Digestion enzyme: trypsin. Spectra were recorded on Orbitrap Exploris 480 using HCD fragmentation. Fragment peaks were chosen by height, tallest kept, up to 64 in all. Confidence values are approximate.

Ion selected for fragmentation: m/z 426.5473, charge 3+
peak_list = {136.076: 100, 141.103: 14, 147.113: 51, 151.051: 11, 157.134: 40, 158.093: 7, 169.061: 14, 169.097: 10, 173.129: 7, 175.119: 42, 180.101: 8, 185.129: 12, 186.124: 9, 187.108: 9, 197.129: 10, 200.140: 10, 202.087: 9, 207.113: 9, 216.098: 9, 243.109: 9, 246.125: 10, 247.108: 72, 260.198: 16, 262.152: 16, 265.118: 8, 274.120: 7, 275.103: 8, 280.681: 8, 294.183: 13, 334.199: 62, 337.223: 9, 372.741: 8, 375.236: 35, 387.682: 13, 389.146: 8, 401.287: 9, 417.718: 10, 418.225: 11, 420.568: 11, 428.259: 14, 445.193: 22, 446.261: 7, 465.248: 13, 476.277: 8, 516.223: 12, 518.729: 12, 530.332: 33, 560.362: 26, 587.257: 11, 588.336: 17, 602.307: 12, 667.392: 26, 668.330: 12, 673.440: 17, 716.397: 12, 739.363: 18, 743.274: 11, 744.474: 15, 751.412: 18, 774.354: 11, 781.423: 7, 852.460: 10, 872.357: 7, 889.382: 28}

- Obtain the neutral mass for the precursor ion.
  By the relation M = (m/z − 1.00728) × 3, M is 1276.620 Da.

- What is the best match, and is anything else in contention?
  LKFDGDHGNFK
Conf.: 0.99

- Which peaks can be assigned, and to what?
  y1 = 147.113, y2 = 294.183, y4 = 465.248, y5 = 602.307, y7 = 774.354, y7++ = 387.682, y8 = 889.382, y8++ = 445.193, y9++ = 518.729, y8-NH3 = 872.357, b3-H2O++ = 186.124

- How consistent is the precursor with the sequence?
  Against the calculated m/z of 426.5473, the error is 0.0 ppm.

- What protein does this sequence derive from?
  Juvenile hormone binding protein (brP2095, Q402D4), residues 101 to 111.

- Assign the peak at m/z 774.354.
  Assignment for m/z 774.354: y7, i.e. the last 7 residues (GDHGNFK), charge 1+.